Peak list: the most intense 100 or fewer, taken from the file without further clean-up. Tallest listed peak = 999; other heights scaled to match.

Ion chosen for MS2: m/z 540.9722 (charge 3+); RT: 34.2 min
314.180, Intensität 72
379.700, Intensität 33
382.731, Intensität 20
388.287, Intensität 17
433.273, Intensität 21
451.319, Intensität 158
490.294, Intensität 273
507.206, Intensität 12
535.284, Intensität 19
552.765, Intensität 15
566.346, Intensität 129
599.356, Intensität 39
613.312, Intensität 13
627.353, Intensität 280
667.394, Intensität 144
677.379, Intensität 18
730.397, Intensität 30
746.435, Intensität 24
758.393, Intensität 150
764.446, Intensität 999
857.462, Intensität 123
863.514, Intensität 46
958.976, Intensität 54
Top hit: (+304.21)-GAGHMVPTDK(+304.21), probability 99%
Modifications: a TMTpro tag on the N-terminus and a TMTpro tag on K10
Calculated monoisotopic mass: 1619.8951 Da
Explained intensity: 95%
Backbone bonds with an ion: 8 of 9
Protein match: Lysosomal protective protein (CTSA, P10619)
Taxon: Homo sapiens
Neutral mass: 1619.895 Da
Order taken from the database: G1-A2
Marked peaks:
314.180 b4^2
379.700 b5^2
382.731 y4^2
433.273 b2
451.319 y1
490.294 b3
566.346 y2
599.356 a4
627.353 b4
667.394 y3
730.397 a5
746.435 y4-H2O
758.393 b5
764.446 y4
857.462 b6
863.514 y5

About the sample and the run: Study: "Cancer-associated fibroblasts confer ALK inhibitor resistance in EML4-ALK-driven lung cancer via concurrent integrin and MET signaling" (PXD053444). The sample under study is from Homo sapiens. Urea lysis, reduction/alkylation, Lys-C digestion, TMTpro 16-plex labelling, pooling, high-pH reversed-phase fractionation into 24 concatenated fractions; nanoLC C18 120-min gradient, Q Exactive HF-X, top-20 DDA. Conditions of this sample: run type: fraction series; extract: whole proteome (no phospho-enrichment); tmt channels: vehicle (DMSO) or ALK inhibitor (AL1), monoculture or coculture with fibroblasts, 4 replicates each; fraction: 14.